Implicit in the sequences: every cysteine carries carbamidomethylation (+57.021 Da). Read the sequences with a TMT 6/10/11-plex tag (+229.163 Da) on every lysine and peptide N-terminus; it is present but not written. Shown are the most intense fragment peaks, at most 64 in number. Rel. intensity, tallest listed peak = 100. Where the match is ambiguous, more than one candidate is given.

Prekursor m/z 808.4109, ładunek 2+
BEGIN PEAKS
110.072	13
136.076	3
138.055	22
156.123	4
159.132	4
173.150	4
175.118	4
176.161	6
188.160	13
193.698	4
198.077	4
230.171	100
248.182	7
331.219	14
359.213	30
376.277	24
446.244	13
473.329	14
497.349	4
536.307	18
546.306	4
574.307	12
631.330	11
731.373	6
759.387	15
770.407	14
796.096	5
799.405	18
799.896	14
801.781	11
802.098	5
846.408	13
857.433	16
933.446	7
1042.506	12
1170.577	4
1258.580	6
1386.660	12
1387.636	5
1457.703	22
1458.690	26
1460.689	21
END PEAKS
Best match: ESQGQSSFCK, secure, 99%
Mods: only the fixed ones
Chemical formula: C62[13C]8H112N16[15N]2O23S
Mass error: -0.3 ppm
Intensity explained: 60%
Source protein: Selenoprotein P N-terminal domain-containing protein (TYROBP, A0ABI7YQN8)
Residues: 20-29
Organism: Felis catus
Precursor neutral mass: 1614.807 Da
Cleavage: one end was not made by the enzyme
Order not shown by the fragments: none
Peak assignments:
BEGIN PEAKS
110.072	13 (none)
136.076	3 (none)
138.055	22 (none)
156.123	4 (none)
159.132	4 (none)
173.150	4 (none)
175.118	4 (none)
176.161	6 (none)
188.160	13 (none)
193.698	4 (none)
198.077	4 (none)
230.171	100 (whole tag)
248.182	7 (none)
331.219	14 (a1)
359.213	30 (b1)
376.277	24 (y1)
446.244	13 (b2)
473.329	14 (none)
497.349	4 (none)
536.307	18 (y2)
546.306	4 (a3)
574.307	12 (b3)
631.330	11 (b4)
731.373	6 (none)
759.387	15 (b5)
770.407	14 (y4)
796.096	5 (none)
799.405	18 (prec-H2O^2+)
799.896	14 (prec-NH3^2+)
801.781	11 (none)
802.098	5 (none)
846.408	13 (b6)
857.433	16 (y5)
933.446	7 (b7)
1042.506	12 (y7)
1170.577	4 (y8)
1258.580	6 (none)
1386.660	12 (none)
1387.636	5 (none)
1457.703	22 (none)
1458.690	26 (none)
1460.689	21 (none)
END PEAKS

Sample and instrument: The specimen is from Felis catus. Recorded for this sample: material: serum. Digested with trypsin. Acquisition was done on Q Exactive.